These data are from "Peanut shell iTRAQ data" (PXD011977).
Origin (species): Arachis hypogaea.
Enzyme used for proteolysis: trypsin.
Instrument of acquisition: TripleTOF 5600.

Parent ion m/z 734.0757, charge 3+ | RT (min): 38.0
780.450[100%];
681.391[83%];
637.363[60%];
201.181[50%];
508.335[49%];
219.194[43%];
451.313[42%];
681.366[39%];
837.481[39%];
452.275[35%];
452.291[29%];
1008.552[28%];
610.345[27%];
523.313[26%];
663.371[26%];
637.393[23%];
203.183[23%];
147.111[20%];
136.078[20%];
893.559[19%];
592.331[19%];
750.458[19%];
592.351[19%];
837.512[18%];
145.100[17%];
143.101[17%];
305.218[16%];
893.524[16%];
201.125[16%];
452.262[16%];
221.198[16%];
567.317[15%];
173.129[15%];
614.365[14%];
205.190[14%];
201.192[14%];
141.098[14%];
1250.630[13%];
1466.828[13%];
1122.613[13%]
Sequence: [iTRAQ8plex]-FASAVLDGGQISIEGK[iTRAQ8plex]
Certainty: very high
Modified residues: an iTRAQ 8-plex tag on the N-terminus and an iTRAQ 8-plex tag on K16
Precursor mass error: -14.0 ppm
Explained intensity: 48%
Cleavages seen: 13 of 15
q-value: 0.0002
Organism: Arachis hypogaea
Measured neutral mass: 2199.205 Da
Stretches of unproven order: Q10-I11
Marked peaks:
451.313,y1
452.275,b1
508.335,y2
523.313,b2
592.331,b3-H2O
610.345,b3
637.393,y3
663.371,b4-H2O
681.391,b4
750.458,y4
780.450,b5
837.512,y5
893.524,b6
1008.552,b7
1122.613,b9